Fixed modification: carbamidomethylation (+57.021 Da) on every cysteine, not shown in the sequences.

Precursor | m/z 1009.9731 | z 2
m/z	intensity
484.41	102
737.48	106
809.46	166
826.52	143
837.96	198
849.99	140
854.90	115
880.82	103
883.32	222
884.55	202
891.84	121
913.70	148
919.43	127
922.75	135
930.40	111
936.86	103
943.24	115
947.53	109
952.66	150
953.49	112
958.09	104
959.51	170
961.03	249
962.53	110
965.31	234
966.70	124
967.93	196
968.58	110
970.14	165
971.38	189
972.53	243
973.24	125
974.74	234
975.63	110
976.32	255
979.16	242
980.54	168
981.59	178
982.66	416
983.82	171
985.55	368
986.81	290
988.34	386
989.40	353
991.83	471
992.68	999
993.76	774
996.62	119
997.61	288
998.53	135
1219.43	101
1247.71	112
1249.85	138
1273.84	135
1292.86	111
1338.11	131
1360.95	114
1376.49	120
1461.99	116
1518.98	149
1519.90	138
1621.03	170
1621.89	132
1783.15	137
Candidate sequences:
* VHYTGTLEDGTVFDSSYK (90%)
PTMs: none
Formula: C90H131N21O32
Precursor error: +2.3 ppm
Explained intensity: 3%
Bonds covered: 3 of 17
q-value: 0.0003
Measured neutral mass: 2017.932 Da
Assignments:
484.41  y4+
891.84  y16++
1247.71  y11+

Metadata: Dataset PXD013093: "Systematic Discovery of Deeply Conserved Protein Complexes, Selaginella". The sample was obtained from Selaginella moellendorffii. Recorded for this sample: run type: fraction series; material: green tissue; extract: native protein extract, size exclusion chromatography; fraction: SEC fraction 30. The peptides come from proteins digested with trypsin. What were the spectra measured on? Orbitrap Fusion Lumos. Expect fragment mass errors of up to 0.5 m/z.